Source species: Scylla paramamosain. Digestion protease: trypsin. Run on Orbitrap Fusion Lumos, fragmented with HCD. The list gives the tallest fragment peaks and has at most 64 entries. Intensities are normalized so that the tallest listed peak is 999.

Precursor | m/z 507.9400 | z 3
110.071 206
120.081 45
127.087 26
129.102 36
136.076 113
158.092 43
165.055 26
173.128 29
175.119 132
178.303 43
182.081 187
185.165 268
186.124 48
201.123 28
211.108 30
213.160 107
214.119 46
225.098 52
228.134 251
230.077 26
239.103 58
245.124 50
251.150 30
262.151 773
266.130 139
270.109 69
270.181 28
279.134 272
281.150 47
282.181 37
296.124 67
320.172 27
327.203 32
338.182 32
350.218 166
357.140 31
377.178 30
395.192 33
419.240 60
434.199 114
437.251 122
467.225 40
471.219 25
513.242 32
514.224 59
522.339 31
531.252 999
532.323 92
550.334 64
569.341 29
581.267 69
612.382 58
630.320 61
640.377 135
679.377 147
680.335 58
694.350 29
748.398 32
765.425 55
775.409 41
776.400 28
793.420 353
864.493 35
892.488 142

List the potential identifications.
1) VLHSIENVVPGDSR (very high, 99%)

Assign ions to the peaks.
H immonium 110.07
y1-NH3 158.09
int(SI-CO) 173.13
y1 175.12
a2 185.17
int(NV-CO) 186.12
int(SI) 201.12
b2 213.16
int(NV) 214.12
int(HS) 225.10
y2-NH3 245.12
int(LH) 251.15
y2 262.15
y5++ 266.13
int(PGD) 270.11
int(LHS-H2O) 320.17
int(LHS) 338.18
b3 350.22
int(PGDS) 357.14
y3 377.18
b4-H2O 419.24
y4 434.20
b4 437.25
int(HSIE) 467.23
y5-H2O 513.24
y5-NH3 514.22
a5 522.34
y5 531.25
b5-H2O 532.32
b5 550.33
y6 630.32
b6 679.38
a7 765.43
b7-H2O 775.41
b7-NH3 776.40
b7 793.42
a8 864.49
b8 892.49

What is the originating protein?
Complex I-B17 (O3P69_020593, A0AAW0TQR1), residues 131 to 144.